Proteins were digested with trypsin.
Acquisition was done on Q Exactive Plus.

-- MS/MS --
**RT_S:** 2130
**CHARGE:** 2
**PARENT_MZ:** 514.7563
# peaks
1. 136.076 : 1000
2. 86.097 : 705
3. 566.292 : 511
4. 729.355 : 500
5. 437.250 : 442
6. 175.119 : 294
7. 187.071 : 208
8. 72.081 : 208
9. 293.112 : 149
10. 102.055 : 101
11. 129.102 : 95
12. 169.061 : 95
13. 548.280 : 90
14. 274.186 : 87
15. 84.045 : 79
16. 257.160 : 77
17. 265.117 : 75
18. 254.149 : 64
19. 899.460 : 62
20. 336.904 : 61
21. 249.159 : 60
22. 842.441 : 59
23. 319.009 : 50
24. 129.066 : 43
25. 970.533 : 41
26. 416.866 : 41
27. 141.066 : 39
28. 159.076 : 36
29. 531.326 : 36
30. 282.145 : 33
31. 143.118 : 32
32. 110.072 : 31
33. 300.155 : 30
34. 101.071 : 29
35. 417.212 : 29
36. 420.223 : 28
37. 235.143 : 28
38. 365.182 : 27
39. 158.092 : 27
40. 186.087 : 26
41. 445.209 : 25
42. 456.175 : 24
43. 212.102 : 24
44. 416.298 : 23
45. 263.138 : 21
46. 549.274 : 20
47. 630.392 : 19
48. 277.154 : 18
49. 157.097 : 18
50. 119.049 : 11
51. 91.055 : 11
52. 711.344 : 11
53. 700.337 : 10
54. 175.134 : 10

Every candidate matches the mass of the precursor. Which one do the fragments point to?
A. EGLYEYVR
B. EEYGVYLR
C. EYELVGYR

A: EGLYEYVR.

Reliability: 99%
Annotated peaks: 72.08 = imm V | 84.05 = imm E-H2O | 86.10 = imm L/I | 102.06 = a(1) | 136.08 = imm Y | 158.09 = y(1)-NH3 | 159.08 = a(2) | 169.06 = b(2)-H2O | 175.12 = y(1) | 187.07 = b(2) | 235.14 = YV-CO internal | 249.16 = LY-CO internal | 257.16 = y(2)-NH3 | 263.14 = YV internal | 265.12 = YE-CO internal | 274.19 = y(2) | 277.15 = LY internal | 282.15 = b(3)-H2O | 293.11 = YE internal | 300.16 = b(3) | 365.18 = y(5)++ | 420.22 = y(3)-NH3 | 437.25 = y(3) | 445.21 = b(4)-H2O | 456.18 = YEY internal | 548.28 = y(4)-H2O | 566.29 = y(4) | 711.34 = y(5)-H2O | 729.36 = y(5) | 842.44 = y(6) | 899.46 = y(7)